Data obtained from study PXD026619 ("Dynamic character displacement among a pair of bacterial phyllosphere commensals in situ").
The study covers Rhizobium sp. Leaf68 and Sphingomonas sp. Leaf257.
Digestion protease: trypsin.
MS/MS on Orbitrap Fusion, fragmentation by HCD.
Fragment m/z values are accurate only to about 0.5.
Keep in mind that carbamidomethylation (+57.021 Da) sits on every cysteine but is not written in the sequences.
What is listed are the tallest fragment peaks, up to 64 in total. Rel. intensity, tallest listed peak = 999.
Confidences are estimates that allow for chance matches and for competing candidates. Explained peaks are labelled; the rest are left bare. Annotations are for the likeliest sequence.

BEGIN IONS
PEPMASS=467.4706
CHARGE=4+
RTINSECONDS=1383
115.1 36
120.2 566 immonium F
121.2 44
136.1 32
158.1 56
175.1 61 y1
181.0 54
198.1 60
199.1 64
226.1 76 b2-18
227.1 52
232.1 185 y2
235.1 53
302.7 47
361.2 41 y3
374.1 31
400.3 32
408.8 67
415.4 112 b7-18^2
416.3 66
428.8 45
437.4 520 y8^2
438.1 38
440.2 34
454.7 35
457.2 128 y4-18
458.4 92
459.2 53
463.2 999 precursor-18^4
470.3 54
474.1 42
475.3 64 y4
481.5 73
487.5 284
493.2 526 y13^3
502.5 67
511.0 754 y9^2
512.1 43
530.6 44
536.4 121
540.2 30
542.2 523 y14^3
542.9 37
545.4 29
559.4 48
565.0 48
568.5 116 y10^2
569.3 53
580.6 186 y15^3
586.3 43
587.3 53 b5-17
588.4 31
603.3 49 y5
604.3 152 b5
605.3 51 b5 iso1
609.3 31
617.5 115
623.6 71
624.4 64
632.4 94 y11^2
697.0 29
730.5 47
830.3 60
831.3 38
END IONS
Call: QDFGRQDFGGRQNEGR, 99%
Modified residues: none; Formula: C76H115N29O27; Precursor mass error: +0.8 ppm; Intensity explained: 68%; Cleavages seen: 12 of 15; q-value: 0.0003; Source protein: DUF2171 domain-containing protein (N4G62_07690, A0ABU5LPN5); Position in protein: 87-102; Neutral mass: 1865.853 Da; Residues whose order the peaks leave open: G4-R5, G9-R11